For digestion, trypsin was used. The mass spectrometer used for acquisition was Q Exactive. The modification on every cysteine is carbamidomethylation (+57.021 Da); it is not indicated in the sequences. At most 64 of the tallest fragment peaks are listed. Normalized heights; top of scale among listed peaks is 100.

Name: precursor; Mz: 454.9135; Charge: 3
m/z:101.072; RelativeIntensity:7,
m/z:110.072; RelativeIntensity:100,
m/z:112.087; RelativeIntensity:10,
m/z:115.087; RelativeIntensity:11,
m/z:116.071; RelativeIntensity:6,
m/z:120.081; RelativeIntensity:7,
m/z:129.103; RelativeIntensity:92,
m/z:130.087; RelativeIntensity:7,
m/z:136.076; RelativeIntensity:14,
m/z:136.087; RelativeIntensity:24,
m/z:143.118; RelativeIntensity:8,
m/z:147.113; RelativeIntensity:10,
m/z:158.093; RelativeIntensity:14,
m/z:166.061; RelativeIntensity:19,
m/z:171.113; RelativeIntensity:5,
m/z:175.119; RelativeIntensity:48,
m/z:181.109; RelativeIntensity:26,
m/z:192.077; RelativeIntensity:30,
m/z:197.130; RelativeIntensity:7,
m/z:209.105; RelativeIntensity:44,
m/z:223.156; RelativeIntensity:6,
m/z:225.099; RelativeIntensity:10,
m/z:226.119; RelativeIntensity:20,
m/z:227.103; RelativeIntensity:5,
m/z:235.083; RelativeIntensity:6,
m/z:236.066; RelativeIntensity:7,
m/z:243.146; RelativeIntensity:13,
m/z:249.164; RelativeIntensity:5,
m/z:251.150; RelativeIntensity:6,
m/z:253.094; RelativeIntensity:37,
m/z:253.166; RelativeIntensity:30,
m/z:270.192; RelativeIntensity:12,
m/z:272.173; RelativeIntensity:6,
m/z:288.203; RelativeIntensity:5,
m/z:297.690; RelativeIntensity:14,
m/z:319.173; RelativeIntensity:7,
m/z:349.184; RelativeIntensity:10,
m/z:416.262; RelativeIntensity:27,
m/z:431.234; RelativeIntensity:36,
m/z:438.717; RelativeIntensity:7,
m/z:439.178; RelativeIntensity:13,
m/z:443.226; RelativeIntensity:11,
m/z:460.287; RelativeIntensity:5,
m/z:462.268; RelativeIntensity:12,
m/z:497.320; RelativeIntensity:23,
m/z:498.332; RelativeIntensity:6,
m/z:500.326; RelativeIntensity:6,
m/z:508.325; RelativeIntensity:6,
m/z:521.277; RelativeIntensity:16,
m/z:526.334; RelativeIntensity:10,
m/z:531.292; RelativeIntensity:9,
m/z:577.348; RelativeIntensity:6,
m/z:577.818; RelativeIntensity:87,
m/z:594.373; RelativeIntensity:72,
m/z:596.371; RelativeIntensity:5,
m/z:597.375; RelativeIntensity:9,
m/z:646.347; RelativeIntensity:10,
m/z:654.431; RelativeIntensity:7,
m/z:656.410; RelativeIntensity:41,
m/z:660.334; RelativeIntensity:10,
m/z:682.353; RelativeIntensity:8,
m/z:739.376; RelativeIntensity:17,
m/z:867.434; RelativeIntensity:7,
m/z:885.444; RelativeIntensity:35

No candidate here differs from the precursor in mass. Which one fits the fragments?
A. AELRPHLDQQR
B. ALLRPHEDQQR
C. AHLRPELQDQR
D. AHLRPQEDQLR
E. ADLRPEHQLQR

D

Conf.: near certain
Fragment annotation: [(101.07, "Imm-Q"), (110.07, "Imm-H"), (112.09, "Imm-R-17"), (158.09, "y1-17"), (175.12, "y1"), (181.11, "a2"), (209.11, "b2"), (270.19, "y2-18"), (288.20, "y2"), (416.26, "y3"), (431.23, "y10(3+)"), (443.23, "y7(2+)"), (521.28, "y8(2+)"), (531.29, "y4"), (577.82, "y9(2+)"), (646.35, "y10(2+)"), (660.33, "y5"), (867.43, "y7-18"), (885.44, "y7")]